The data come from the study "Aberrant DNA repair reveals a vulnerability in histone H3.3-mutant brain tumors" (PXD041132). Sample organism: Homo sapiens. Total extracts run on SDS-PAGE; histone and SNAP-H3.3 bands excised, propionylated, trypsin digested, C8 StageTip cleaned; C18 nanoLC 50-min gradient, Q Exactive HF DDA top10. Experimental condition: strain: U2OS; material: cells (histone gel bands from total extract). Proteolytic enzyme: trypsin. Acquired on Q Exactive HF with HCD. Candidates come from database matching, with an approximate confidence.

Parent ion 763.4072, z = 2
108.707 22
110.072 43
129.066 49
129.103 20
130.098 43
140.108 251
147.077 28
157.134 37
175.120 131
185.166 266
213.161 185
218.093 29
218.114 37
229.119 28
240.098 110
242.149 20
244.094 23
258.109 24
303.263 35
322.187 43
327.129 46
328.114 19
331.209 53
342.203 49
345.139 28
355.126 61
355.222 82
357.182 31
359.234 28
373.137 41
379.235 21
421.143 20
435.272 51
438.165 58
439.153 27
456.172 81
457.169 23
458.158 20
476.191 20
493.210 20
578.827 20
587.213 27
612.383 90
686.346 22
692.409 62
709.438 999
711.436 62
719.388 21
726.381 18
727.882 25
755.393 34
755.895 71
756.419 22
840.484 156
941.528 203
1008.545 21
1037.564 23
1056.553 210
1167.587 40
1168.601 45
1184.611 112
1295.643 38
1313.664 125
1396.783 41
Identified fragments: y1 +R = 175.120, y3 +GV = 331.209, y5 +PK[Propionyl] = 612.383, y6 +P = 709.438, y6(2+) = 355.222, y7 +M = 840.484, y8 +T = 941.528, y9 +D = 1056.553, y10 +Q = 1184.611, y11 +E = 1313.664, b2 +IV = 213.161, b3 +E = 342.203, b6 +QDT = 686.346, y6-NH3 = 692.409, y10-NH3 = 1167.587, y11-H2O = 1295.643, a2 = 185.166, int. VE = 229.119, int. EQ-H2O = 240.098, int. K[Propionyl]G = 242.149, int. QD = 244.094, int. EQ = 258.109, int. QDT-H2O = 327.129, int. QDT = 345.139, int. EQD-H2O = 355.126, int. EQD = 373.137, int. PPK[Propionyl] = 379.235
Putative IDs: {"IVEQDTMPPK[Propionyl]GVR": "highly likely"}
Modifications: propionylation on K10; Molecular formula: C66H112N18O21S; Theoretical neutral mass: 1524.7970 Da; Error: +1.9 ppm; Share of listed intensity explained: 69%; Bond coverage: 9 of 12; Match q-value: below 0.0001; Precursor neutral mass: 1524.800 Da; Residues whose order the peaks leave open: I1-V2, P9-K10, G11-V12